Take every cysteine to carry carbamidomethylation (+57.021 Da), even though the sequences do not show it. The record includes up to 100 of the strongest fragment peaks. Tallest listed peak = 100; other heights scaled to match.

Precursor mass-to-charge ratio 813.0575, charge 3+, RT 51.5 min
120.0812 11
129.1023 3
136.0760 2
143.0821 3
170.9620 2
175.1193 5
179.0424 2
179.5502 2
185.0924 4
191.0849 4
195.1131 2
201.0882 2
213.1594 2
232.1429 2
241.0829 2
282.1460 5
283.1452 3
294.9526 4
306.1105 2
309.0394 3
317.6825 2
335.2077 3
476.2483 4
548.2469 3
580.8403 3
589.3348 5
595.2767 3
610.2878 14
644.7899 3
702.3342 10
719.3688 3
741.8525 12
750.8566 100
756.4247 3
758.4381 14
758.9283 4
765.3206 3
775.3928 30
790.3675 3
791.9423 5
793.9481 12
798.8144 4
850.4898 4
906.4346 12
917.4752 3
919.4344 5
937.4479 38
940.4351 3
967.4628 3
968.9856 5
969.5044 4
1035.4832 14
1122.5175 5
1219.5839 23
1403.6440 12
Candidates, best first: {"SMSNKELFPPSPSEMGELEATR": "99%"}
PTMs: none | Theoretical neutral mass: 2436.1301 Da | Precursor error: +8.4 ppm | Share of listed intensity explained: 75% | Source protein: Basic helix-loop-helix ARNT-like protein 2 (BMAL2, Q8WYA1) | Position in protein: 555-576 | Organism: Homo sapiens | Neutral mass: 2436.151 Da
Ions assigned: y1 175.1193, y4 476.2483, y5 589.3348, y7 775.3928, y8 906.4346, y9 1035.4832, y10 1122.5175, y11 1219.5839, y11 2+ 610.2878, y13 1403.6440, y13 2+ 702.3342, y14 2+ 750.8566, b3 306.1105, b5 548.2469, b7 790.3675, b8 937.4479, y12-H2O 2+ 644.7899, y14-H2O 2+ 741.8525, b8-H2O 919.4344, a2 191.0849, int PS 185.0924, int PP 195.1131, int EA 201.0882, int PPS 282.1460, int PPSPSE 595.2767, Imm-F 120.0812

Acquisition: Material from Homo sapiens was analysed. The sample was digested using trypsin. Precursor fragmentation: HCD.